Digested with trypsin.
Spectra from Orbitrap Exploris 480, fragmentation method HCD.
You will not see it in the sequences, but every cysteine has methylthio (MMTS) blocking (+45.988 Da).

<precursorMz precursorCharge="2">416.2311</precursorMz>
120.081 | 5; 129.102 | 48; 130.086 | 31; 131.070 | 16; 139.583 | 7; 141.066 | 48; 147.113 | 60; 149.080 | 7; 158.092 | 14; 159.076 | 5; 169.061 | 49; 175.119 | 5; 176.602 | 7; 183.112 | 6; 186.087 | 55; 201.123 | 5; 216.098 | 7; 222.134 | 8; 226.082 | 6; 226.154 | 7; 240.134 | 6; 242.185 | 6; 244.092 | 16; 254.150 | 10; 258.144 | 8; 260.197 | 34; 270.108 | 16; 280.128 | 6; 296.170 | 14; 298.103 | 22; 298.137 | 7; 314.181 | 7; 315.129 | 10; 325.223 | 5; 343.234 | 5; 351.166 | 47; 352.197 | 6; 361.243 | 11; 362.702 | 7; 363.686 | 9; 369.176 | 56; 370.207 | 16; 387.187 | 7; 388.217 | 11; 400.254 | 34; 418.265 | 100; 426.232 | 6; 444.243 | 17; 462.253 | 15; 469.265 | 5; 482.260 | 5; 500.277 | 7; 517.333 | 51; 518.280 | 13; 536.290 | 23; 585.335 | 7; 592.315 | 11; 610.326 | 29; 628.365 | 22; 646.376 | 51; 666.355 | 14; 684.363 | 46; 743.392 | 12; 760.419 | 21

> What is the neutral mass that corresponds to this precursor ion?
That works out to 830.448 Da: (m/z − 1.00728) × 2.

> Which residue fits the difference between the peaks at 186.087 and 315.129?
Taking the difference yields 129.042, in agreement with glutamate (E), residue mass 129.043.

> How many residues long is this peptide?
A total of 8 residues.

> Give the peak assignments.
147.113 (y1), 260.197 (y2), 361.243 (y3), 418.265 (y4), 517.333 (y5), 646.376 (y6), 760.419 (y7), 186.087 (b2), 315.129 (b3), 129.102 (y1-H2O), 130.086 (y1-NH3), 242.185 (y2-H2O), 343.234 (y3-H2O), 400.254 (y4-H2O), 201.123 (y4-NH3++), 628.365 (y6-H2O), 743.392 (y7-NH3), 169.061 (b2-NH3), 298.103 (b3-NH3), 158.092 (a2), 141.066 (GT-H2O internal), 159.076 (GT internal), 216.098 (NE-CO internal), 226.082 (NE-H2O internal), 240.134 (VGT-H2O internal), 244.092 (NE internal), 258.144 (VGT internal), 387.187 (EVGT internal)

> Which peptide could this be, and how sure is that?
ANEVGTIK
Probability correct: 99%
Competing matches: none

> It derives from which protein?
AAA+ ATPase domain-containing protein (AXG93_4003s1070, A0A176WBU5), residues 355 to 362 (not unique: other genes encoding it, 1).